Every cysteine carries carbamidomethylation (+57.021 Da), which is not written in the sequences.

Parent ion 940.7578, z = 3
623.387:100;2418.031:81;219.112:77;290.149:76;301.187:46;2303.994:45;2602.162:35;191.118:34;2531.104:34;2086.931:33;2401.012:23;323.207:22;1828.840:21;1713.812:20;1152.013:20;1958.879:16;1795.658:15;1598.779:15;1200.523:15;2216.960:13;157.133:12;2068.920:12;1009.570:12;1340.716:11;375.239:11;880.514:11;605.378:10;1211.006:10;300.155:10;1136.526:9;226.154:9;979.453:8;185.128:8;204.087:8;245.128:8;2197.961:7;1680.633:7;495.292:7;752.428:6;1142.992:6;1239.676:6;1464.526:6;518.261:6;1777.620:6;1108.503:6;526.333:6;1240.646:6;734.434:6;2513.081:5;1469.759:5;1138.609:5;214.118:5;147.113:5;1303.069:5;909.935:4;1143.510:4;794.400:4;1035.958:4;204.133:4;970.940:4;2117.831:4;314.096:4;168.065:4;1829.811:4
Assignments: y1 147.113, y2 204.133, y3 301.187, y5 526.333, y6 623.387, y7 752.428, y8 880.514, y9 1009.570, y10 1138.609, y11 1239.676, y12 1340.716, y13 1469.759, y14 1598.779, y15 1713.812, y16 1828.840, y17++ 979.453, y18 2086.931, y19++ 1108.503, y20++ 1152.013, y21 2418.031, y22 2531.104, y23 2602.162, b2 219.112, b3 290.149, b5 518.261, y17-NH3++ 970.940, y18-H2O 2068.920, y19-H2O 2197.961, y20-H2O++ 1142.992, y20-NH3++ 1143.510, y21-NH3 2401.012, y21-H2O++ 1200.523, y22-H2O 2513.081, a2 191.118, internal AL-CO 157.133, internal AL 185.128, internal PK 226.154, internal ALD 300.155, internal PPK 323.207
Possible identities:
- FAALDSEEEDDEETTEEKEPPKPGK (high, 99%)
Mods: none; Formula: C119H182N28O51; Mass error: +0.2 ppm; Explained intensity: 79%; Protein: ATP-binding cassette sub-family F member 1 (Abcf1, A0A9J7J6T0); Species: Cricetulus griseus; Residues the ladder does not order: F1-A2, P21-K22

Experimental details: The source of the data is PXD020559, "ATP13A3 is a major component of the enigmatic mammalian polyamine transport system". Biological source: Cricetulus griseus. The study asks why mutant Chinese hamster ovary cells (CHO-MG) take up less polyamine and resist the polyamine synthesis inhibitor MGBG. Label-free membrane proteomics compared four biological replicates each of wild-type CHO and CHO-MG cells, alongside genome sequencing and knockdown or complementation of ATP13A3. Sample conditions: strain: CHO cells; material: cells; extract: membrane fraction. Proteolysis was carried out with trypsin. Analysis was carried out on Q Exactive HF. These are deconvoluted peaks, so an ion of higher charge, the precursor included, can appear at its 1+ m/z.